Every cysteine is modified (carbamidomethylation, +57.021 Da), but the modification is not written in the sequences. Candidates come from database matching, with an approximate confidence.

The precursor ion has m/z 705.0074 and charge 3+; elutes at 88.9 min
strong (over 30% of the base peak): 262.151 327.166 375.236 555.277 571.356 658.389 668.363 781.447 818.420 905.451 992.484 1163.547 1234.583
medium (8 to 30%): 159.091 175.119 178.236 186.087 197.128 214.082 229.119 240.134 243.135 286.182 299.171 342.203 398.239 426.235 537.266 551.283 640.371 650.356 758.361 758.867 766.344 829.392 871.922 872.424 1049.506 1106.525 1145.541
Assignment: SGS(+79.97)IVELLAGGGSSCSPVLSR [0.60]; S(+79.97)GSIVELLAGGGSSCSPVLSR [0.35]
From protein: Huntingtin (Htt, P42859); Organism: Mus musculus; Precursor neutral mass: 2112.000 Da
Annotation (first sequence): y1 at 175.119; int(AGG) at 186.087; int(PV) at 197.128; b3-H3PO4 at 214.082; int(VE) at 229.119; int(EL) at 243.135; y2 at 262.151; y5++ at 286.182; int(LAGG) at 299.171; b4-H3PO4 at 327.166; int(IVE) at 342.203; y3 at 375.236; b5-H3PO4 at 426.235; b6-H3PO4 at 555.277; y5 at 571.356; y6 at 658.389; b7-H3PO4 at 668.363; b7 at 766.344; b8-H3PO4 at 781.447; y7 at 818.420; y8 at 905.451; y9 at 992.484; y10 at 1049.506; y11 at 1106.525; y12-H2O at 1145.541; y12 at 1163.547; y13 at 1234.583

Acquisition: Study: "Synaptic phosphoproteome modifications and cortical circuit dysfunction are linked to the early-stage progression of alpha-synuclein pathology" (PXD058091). The origin of the sample is Mus musculus. Experimental condition: strain: C57; material: sensorimotor cortex homogenate; treatment: monomeric alpha-synuclein (control); time: 3 months post-injection; extract: phosphopeptide enrichment (PolyMAC). Protease: trypsin. Fragmentation: HCD; instrument: Orbitrap Fusion Lumos.